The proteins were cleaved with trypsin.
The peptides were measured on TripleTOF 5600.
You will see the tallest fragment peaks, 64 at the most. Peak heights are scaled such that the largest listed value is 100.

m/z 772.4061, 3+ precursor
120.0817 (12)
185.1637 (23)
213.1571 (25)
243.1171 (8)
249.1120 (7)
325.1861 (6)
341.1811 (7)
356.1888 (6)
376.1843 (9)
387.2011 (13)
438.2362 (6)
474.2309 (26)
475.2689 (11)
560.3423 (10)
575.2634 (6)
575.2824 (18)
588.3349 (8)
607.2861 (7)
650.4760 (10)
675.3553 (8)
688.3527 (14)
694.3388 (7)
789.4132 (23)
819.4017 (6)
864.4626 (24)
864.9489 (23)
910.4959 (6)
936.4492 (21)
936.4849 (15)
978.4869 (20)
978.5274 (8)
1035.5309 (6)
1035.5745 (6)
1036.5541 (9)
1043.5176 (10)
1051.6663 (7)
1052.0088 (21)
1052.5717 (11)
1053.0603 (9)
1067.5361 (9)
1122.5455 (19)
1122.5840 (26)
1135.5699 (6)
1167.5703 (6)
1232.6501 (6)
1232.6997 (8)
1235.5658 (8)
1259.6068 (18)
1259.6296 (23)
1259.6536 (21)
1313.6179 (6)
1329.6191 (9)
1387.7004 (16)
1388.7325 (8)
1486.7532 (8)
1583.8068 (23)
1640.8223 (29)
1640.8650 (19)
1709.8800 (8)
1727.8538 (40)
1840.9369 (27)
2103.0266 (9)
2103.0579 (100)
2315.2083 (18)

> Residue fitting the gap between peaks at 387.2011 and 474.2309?
The gap amounts to 87.0298; the matching residue is serine (S) at residue mass 87.0320.

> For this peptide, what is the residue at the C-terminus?
Arginine (R)

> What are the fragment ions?
387.2011 (y3 +PDR), 474.2309 (y4 +S), 575.2824 (y5 +T), 688.3527 (y6 +L), 789.4132 (y7 +T), 936.4849 (y8 +F), 1035.5309 (y9 +V), 1122.5840 (y10 +S), 1259.6296 (y11 +H), 1387.7004 (y12 +Q), 694.3388 (y12²⁺), 1486.7532 (y13 +V), 1583.8068 (y14 +P), 1640.8223 (y15 +G), 1727.8538 (y16 +S), 1840.9369 (y17 +L), 978.4869 (y18²⁺ +D), 2103.0579 (y19 +F), 1052.0088 (y19²⁺), 213.1571 (b2 +LV), 588.3349 (b5 +FDL), 675.3553 (b6 +S), 1709.8800 (y16-H2O), 1043.5176 (y19-NH3²⁺), 910.4959 (b9-H2O), 185.1637 (a2), 560.3423 (a5), 325.1861 (internal-PVQ), 341.1811 (internal-SGPV), 376.1843 (internal-FDL), 120.0817 (immonium F)

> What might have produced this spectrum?
LVFDLSGPVQHSVFTLTSPDR, high, 99%

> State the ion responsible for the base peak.
The peak at m/z 2103.0579 is assigned to y19, which represents the last 19 residues (FDLSGPVQHSVFTLTSPDR), charge 1+.